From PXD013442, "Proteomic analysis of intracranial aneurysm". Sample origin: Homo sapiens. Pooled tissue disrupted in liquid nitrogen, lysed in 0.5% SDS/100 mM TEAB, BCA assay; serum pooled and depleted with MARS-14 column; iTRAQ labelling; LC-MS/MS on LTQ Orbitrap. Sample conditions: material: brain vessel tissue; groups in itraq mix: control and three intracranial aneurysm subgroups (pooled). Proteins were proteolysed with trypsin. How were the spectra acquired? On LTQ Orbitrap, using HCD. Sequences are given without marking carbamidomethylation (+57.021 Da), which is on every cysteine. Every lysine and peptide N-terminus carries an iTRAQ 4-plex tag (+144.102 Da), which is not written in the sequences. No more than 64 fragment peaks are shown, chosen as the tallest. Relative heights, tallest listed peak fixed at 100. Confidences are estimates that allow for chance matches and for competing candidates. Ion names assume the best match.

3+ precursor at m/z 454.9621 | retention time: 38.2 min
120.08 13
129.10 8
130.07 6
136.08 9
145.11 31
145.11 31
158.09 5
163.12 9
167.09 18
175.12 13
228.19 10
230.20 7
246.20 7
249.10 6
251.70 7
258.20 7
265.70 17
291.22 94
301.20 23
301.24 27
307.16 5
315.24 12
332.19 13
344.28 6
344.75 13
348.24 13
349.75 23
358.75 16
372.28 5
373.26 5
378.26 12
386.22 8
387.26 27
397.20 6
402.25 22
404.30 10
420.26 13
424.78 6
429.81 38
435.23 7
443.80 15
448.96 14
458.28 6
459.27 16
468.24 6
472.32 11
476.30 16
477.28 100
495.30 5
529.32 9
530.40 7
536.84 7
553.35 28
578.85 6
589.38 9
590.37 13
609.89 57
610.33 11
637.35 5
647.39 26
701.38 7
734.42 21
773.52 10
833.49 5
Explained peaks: y1+ (291.22) | y2+ (420.26) | y3+ (477.28) | y4+ (590.37) | y5+ (647.39) | y6+ (734.42) | y7+ (833.49) | y8++ (553.35) | b1+ (258.20) | b2+ (530.40) | b2++ (265.70) | b3++ (315.24) | b4++ (358.75) | b5+ (773.52) | b5++ (387.26) | b6++ (443.80) | b7++ (472.32) | b8++ (536.84) | y2-H2O+ (402.25) | y3-H2O+ (459.27) | b4-H2O++ (349.75) | b5-H2O++ (378.26) | a1+ (230.20) | p-H2O+++ (448.96) | internal KV-CO (344.28) | internal KV (372.28)
Best match: IKVSGLGEK
How sure: 99%
Modifications: only the fixed ones
Molecular formula: C53[13C]9H111N14[15N]3O16
Theoretical neutral mass: 1361.8608 Da
Cleavages seen: 8 of 8
Protein's organism: Homo sapiens
Stretches of unproven order: none